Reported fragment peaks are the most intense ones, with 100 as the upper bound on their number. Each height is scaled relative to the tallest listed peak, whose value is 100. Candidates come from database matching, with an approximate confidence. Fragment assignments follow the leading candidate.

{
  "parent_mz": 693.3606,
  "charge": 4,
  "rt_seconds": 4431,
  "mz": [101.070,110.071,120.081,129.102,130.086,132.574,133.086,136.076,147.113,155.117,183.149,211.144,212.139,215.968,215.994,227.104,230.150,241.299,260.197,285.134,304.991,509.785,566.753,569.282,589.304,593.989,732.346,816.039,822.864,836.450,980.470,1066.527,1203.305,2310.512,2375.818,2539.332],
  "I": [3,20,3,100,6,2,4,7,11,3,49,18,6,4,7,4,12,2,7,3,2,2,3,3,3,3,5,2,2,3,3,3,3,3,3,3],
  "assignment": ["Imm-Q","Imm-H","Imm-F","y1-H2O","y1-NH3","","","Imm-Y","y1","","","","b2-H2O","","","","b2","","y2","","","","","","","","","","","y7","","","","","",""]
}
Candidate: TKPIYGVQFHPEVAHTEYGNEILK
ID confidence: toss-up

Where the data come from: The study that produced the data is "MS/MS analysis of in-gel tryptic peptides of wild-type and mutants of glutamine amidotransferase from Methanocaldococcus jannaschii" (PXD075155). The sample was taken from Methanocaldococcus jannaschii. The study asks which residues near Asn109 catalyse its conversion to a stable succinimide in Methanocaldococcus jannaschii glutamine amidotransferase (MjGATase). Wild-type and single and double point-mutant proteins were purified, digested in-gel with trypsin and analysed by LC-MS/MS. The goal was to measure the proportions of intact Asn109, succinimide and Asp/isoAsp forms. Sample details: material: purified recombinant glutamine amidotransferase, in-gel tryptic peptides; genotype: D110N substitution. The digesting enzyme was trypsin. The instrument was Q Exactive HF.